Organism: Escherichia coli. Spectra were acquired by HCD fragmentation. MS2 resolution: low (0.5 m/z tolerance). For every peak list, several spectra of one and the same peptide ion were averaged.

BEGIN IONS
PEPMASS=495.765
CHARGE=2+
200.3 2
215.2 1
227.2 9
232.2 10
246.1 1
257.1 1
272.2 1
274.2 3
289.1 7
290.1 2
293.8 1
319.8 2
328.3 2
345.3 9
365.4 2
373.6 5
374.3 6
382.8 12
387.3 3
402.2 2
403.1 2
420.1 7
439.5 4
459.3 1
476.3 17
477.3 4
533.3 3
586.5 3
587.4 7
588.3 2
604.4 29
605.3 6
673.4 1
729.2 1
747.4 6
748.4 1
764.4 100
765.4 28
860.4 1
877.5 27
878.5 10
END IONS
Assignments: 232.2 y2+; 345.3 y3+; 476.3 y4+; 604.4 y5+; 764.4 y6+; 382.8 y6++; 877.5 y7+; 439.5 y7++; 227.2 b2+; 387.3 b3+; 328.3 y3-NH3+; 586.5 y5-H2O+; 587.4 y5-NH3+; 747.4 y6-NH3+; 477.3 y4+ 13C; 588.3 y5-NH3+ 13C; 605.3 y5+ 13C; 748.4 y6-NH3+ 13C; 765.4 y6+ 13C; 878.5 y7+ 13C
Possible peptides:
  ILC[+57.0215]QMIGR - firm
Modified residues: carbamidomethylation on C3
Share of listed intensity explained: 84%
Source protein: Uronate isomerase (uxaC, P0A8G3)
Taxon: Escherichia coli
Order taken from the database: G7-R8